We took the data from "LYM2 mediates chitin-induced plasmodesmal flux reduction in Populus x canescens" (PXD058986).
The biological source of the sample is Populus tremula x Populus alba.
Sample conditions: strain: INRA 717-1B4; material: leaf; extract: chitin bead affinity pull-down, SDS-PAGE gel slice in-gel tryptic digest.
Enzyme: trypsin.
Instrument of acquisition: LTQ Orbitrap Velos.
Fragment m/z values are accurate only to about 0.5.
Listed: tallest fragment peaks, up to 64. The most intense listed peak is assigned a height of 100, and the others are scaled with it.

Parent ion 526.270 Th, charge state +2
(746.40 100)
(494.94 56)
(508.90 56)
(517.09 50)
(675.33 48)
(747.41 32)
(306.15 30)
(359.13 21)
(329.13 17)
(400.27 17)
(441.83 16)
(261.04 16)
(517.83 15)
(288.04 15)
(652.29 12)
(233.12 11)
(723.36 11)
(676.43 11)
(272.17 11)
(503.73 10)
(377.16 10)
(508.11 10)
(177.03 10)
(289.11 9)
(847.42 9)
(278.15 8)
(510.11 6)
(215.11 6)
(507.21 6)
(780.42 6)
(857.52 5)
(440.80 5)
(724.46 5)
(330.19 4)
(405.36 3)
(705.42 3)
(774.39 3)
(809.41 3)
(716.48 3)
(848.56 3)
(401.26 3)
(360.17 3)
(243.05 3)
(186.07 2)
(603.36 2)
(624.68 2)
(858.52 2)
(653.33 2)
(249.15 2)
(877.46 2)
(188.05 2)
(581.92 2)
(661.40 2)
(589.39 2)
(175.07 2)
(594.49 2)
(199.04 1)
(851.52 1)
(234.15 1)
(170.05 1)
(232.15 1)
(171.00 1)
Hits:
1. (+57.02)-FTAFQAGPR, probability 80%
Matched peaks: 746.40 = y7; 517.09 = precursor-H2O^2; 675.33 = y6; 747.41 = y7 M+1; 306.15 = b2; 359.13 = b3-H2O; 329.13 = y3; 400.27 = y4; 288.04 = b2-H2O; 652.29 = b5; 723.36 = b6; 676.43 = y6 M+1; 272.17 = y2; 377.16 = b3; 177.03 = a1; 847.42 = y8; 278.15 = a2; 507.21 = b4-NH3; 780.42 = b7; 724.46 = b6 M+1; 705.42 = b6-H2O; 848.56 = y8 M+1; 401.26 = y4 M+1; 653.33 = b5 M+1; 877.46 = b8; 175.07 = y1